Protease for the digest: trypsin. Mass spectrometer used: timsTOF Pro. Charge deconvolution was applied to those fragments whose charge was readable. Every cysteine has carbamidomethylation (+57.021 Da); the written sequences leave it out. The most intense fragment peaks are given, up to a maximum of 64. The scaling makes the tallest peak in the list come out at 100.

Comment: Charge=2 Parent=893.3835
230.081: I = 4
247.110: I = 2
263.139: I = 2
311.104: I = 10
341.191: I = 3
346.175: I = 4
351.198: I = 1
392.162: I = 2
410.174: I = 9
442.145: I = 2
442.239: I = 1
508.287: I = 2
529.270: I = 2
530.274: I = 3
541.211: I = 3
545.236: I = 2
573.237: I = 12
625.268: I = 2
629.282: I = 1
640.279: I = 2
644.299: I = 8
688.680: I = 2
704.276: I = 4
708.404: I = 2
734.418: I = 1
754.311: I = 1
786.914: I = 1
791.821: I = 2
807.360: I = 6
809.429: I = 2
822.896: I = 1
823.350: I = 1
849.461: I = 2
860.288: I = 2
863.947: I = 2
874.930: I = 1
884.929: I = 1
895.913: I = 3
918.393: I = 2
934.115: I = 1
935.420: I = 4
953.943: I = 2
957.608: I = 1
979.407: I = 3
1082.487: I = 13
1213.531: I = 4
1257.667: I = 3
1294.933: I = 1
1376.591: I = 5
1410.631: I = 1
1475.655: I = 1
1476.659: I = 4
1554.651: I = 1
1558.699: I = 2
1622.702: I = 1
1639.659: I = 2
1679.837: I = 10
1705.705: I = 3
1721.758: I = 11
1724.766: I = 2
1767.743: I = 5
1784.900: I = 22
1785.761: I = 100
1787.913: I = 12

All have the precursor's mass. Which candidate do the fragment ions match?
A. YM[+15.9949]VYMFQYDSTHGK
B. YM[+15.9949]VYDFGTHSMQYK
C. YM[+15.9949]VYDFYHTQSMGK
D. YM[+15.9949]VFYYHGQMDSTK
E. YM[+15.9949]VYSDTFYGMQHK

A - YM[+15.9949]VYMFQYDSTHGK.

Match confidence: 99%
Matched peaks:
precursor 1785.761
y9 1082.487
b4 573.237
b2 311.104
b3 410.174
y6 644.299
y7 807.360
y11 1376.591
b5 704.276
y8 935.420
b3-CH4SO 346.175
y10 1213.531
y3 341.191
b7 979.407
int(M[+15.9949]VYM) 541.211
y13-CH4SO 1558.699
b12++ 791.821
b13 1639.659
b3-H2O 392.162
y8-NH3 918.393
y5 529.270
b5-CH4SO 640.279
y4 442.239
y12 1475.655
y13 1622.702